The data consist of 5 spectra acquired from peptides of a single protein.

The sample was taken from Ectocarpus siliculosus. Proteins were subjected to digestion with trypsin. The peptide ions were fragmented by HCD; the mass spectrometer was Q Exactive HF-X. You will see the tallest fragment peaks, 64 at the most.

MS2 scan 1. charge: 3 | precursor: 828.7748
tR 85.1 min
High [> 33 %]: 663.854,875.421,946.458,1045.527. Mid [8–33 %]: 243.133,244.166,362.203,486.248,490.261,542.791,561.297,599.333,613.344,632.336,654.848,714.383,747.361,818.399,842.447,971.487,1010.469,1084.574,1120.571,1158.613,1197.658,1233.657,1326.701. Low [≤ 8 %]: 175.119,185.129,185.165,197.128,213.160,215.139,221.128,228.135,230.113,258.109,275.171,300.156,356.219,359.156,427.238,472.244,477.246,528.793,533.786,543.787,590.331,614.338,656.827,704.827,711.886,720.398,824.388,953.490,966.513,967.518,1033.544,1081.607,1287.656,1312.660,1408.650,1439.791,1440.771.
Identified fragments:
- 185.165: IV-CO internal
- 213.160: IV internal
- 215.139: EL-CO internal
- 228.135: VAG internal
- 230.113: TQ internal
- 243.133: EL internal
- 258.109: QE internal
- 275.171: y3
- 356.219: ELL internal
- 359.156: TQE internal
- 362.203: y4
- 427.238: b4
- 472.244: TQEL internal
- 477.246: b9-H2O++
- 486.248: b9++
- 490.261: y5
- 533.786: b10-H2O++
- 542.791: b10++
- 561.297: y6
- 590.331: b11-H2O++
- 599.333: b11++
- 613.344: b6
- 632.336: y7
- 654.848: b12-H2O++
- 663.854: b12++
- 711.886: b13-NH3++
- 714.383: b7
- 720.398: b13++
- 747.361: y8
- 818.399: y9
- 842.447: b8
- 875.421: y10
- 946.458: y11
- 971.487: b9
- 1045.527: y12
- 1084.574: b10
- 1120.571: y23-NH3++
- 1158.613: y13
- 1197.658: b11
- 1287.656: y14
- 1326.701: b12
- 1439.791: b13
Interpretation: ARQASVTQELLEIVAGADAAQSGAK (confidence 99%)

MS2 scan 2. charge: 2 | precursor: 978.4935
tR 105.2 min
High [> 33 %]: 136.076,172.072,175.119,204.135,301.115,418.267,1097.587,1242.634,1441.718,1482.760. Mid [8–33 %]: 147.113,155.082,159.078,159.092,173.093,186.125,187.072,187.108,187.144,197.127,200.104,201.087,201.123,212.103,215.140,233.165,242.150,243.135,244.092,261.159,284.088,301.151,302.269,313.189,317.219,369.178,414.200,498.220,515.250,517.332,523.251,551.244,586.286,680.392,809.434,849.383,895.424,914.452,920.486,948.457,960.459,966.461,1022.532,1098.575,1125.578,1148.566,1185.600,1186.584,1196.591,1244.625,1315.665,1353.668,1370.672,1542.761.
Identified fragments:
- 136.076: immonium Y
- 147.113: y1
- 155.082: TA-H2O internal
- 172.072: b2
- 173.093: TA internal
- 186.125: y2-H2O
- 187.108: y2-NH3
- 187.144: LT-CO internal
- 197.127: LT-H2O internal
- 200.104: AQ internal
- 201.123: VT internal
- 204.135: y2
- 215.140: LT internal
- 243.135: EL internal
- 244.092: NE internal
- 284.088: b3-NH3
- 301.115: b3
- 301.151: TAQ internal
- 317.219: y3
- 414.200: b4
- 418.267: y4
- 498.220: b5-NH3
- 515.250: b5
- 517.332: y5
- 586.286: b6
- 680.392: y6
- 809.434: y7
- 1022.532: y9
- 1185.600: y10
- 1242.634: y11
- 1353.668: y12-NH3
- 1370.672: y12
- 1441.718: y13
- 1542.761: y14
Interpretation: GNELTAQGYNVEYVTIGK (confidence 99%)

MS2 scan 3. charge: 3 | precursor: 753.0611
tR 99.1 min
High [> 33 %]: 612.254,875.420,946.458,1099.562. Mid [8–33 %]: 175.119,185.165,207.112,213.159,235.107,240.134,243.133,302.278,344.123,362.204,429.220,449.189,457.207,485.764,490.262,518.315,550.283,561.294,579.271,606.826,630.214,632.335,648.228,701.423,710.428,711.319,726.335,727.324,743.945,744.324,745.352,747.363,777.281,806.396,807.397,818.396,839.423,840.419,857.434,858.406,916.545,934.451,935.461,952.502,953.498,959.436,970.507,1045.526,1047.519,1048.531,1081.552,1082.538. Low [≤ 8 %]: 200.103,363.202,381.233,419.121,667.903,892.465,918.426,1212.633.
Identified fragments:
- 185.165: IV-CO internal
- 200.103: b2
- 213.159: IV internal
- 243.133: EL internal
- 362.204: y4
- 490.262: y5
- 561.294: y6
- 632.335: y7
- 726.335: b7-H2O
- 727.324: b7-NH3
- 747.363: y8
- 818.396: y9
- 839.423: b8-H2O
- 857.434: b8
- 875.420: y10
- 946.458: y11
- 952.502: b9-H2O
- 953.498: b9-NH3
- 1045.526: y12
- 1081.552: b10-H2O
- 1082.538: b10-NH3
- 1099.562: b10
Interpretation: QASVTQELLEIVAGADAAQSGAK (confidence 99%)

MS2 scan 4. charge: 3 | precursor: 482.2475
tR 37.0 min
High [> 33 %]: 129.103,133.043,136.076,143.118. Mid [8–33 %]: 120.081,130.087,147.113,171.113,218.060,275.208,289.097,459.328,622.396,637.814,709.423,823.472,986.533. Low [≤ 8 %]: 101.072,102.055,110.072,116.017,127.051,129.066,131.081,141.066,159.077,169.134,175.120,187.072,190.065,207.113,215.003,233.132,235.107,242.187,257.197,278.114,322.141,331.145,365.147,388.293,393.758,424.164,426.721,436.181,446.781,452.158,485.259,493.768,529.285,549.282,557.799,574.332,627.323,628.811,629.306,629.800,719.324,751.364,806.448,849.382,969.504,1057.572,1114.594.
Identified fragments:
- 101.072: GA-CO internal
- 129.066: GA internal
- 129.103: y1-H2O
- 130.087: y1-NH3
- 133.043: immonium C(cam)
- 136.076: immonium Y
- 143.118: a2
- 147.113: y1
- 171.113: b2
- 190.065: C[Carbamidomethyl]G-CO internal
- 207.113: AY-CO internal
- 218.060: C[Carbamidomethyl]G internal
- 235.107: AY internal
- 242.187: IK internal
- 257.197: y2-H2O
- 275.208: y2
- 278.114: YN internal
- 289.097: C[Carbamidomethyl]GA internal
- 322.141: SYA internal
- 331.145: b3
- 365.147: YNS internal
- 388.293: y3
- 436.181: AYNS internal
- 452.158: C[Carbamidomethyl]GAY internal
- 459.328: y4
- 485.259: y8-NH3++
- 493.768: y8++
- 529.285: y9++
- 549.282: y10-NH3++
- 557.799: y10++
- 622.396: y5
- 628.811: y11-H2O++
- 629.306: y11-NH3++
- 637.814: y11++
- 709.423: y6
- 806.448: y7-NH3
- 823.472: y7
- 969.504: y8-NH3
- 986.533: y8
- 1057.572: y9
- 1114.594: y10
Interpretation: GLC[Carbamidomethyl]GAYNSYAIKK (confidence 99%)

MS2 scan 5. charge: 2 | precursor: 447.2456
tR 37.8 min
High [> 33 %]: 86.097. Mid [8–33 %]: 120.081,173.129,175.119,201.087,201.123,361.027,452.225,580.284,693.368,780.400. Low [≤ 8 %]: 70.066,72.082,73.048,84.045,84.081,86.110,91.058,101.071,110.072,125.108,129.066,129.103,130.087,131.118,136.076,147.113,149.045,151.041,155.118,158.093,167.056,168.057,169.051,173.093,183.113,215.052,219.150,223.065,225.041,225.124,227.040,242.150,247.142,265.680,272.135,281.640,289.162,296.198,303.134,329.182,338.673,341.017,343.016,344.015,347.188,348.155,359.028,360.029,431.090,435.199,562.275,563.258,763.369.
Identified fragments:
- 84.045: immonium Q-NH3
- 86.097: immonium L/I
- 101.071: immonium Q
- 136.076: immonium Y
- 158.093: y1-NH3
- 173.129: a2
- 175.119: y1
- 183.113: b2-H2O
- 201.123: b2
- 242.150: LQ internal
- 272.135: y2-NH3
- 289.162: y2
- 296.198: b3-H2O
- 329.182: SLQ internal
- 338.673: y5-NH3++
- 347.188: y5++
- 435.199: y3-NH3
- 452.225: y3
- 562.275: y4-H2O
- 563.258: y4-NH3
- 580.284: y4
- 693.368: y5
- 763.369: y6-NH3
- 780.400: y6
Interpretation: LSLQYNR (confidence 99%)

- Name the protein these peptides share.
  ATP synthase gamma chain, chloroplastic (ATP, D8LBF0).

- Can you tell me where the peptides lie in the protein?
  GLCGAYNSYAIKK (143-155), GNELTAQGYNVEYVTIGK (160-177), LSLQYNR (345-351), ARQASVTQELLEIVAGADAAQSGAK (352-376), QASVTQELLEIVAGADAAQSGAK (354-376).

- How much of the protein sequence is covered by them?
  63 of the 376 residues, or 17%.